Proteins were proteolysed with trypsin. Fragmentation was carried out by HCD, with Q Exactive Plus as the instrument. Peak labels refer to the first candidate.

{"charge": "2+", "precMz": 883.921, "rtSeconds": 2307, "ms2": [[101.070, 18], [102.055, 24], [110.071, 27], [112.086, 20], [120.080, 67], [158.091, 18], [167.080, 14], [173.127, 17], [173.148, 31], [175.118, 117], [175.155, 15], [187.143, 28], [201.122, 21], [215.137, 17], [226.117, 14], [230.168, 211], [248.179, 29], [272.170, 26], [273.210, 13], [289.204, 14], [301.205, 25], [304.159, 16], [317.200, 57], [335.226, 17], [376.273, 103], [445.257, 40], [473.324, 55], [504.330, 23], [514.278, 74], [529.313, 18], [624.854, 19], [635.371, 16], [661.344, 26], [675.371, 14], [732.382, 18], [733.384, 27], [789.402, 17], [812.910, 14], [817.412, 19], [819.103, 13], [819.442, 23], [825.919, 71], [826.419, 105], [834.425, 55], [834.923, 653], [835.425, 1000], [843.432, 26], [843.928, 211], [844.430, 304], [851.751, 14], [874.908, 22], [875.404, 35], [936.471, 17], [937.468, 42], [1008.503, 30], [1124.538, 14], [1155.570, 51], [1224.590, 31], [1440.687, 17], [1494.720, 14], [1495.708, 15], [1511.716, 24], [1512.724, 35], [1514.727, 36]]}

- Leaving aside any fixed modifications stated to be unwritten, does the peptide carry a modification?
  Yes, as follows: a TMT 6/10/11-plex tag on the N-terminus and phosphorylation on S3.

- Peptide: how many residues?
  13 residues.

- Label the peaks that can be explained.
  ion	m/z
y1 +R	175.118
y2 +E	304.159
y6	733.384
y8 +GF	937.468
y9 +A	1008.503
y10 +F	1155.570
b1 +(tmt)-S	317.200
b2 +Q	445.257
y1-NH3	158.091
y11-H3PO4	1224.590
b3-H3PO4	514.278
b4-H3PO4	661.344
b5-H3PO4	732.382
b6-H3PO4	789.402
b7-H3PO4	936.471
b9-H3PO4	1124.538
b12-H3PO4	1494.720
a1	289.204
precursor-H3PO4^2	834.923
precursor-H2O^2	874.908
precursor-NH3^2	875.404
Imm-Q	101.070
Imm-E	102.055
Imm-R-NH3	112.086
Imm-F	120.080
whole tag	230.168
precursor-H3PO4^2+i	835.425

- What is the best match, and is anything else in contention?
  (tmt)-SQS(ph)FAGFSTLQER
Posterior probability: 0.99

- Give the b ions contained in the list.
  b1 and b2.

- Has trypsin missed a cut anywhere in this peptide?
  None present.